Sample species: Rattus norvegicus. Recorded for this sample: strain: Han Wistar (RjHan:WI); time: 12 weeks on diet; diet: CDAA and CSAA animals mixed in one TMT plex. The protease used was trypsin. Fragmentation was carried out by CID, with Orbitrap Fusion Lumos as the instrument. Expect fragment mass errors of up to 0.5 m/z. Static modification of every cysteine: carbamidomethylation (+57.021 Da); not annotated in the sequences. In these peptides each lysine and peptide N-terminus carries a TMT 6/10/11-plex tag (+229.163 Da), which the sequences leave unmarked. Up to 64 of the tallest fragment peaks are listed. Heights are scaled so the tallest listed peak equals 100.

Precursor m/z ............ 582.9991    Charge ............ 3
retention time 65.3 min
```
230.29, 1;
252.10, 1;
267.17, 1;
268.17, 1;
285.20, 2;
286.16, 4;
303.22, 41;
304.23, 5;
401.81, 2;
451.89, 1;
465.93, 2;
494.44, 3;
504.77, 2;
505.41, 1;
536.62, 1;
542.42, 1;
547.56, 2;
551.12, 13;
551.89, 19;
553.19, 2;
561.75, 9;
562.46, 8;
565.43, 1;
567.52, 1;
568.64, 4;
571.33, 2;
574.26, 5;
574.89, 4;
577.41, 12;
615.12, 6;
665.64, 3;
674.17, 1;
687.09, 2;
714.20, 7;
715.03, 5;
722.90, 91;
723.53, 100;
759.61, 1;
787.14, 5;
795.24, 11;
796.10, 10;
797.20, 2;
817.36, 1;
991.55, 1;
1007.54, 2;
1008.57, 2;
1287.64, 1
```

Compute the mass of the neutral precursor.
With 1.00728 as the proton mass, (m/z − 1.00728) × 3 = 1745.975 Da.

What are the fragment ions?
y2 +QR = 303.22, b4²⁺ = 465.93, b5²⁺ +G = 494.44, b6²⁺ +L = 551.12, b7²⁺ +Q = 615.12, b8²⁺ +T = 665.64, b9²⁺ +D = 722.90, b10²⁺ +Q = 787.14, y2-H2O = 285.20, y2-NH3 = 286.16, parent-H2O³⁺ = 577.41

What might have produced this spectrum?
KTNQGLQTDQR - confident, 99%

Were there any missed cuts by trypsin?
1, on the C-terminal side of K1.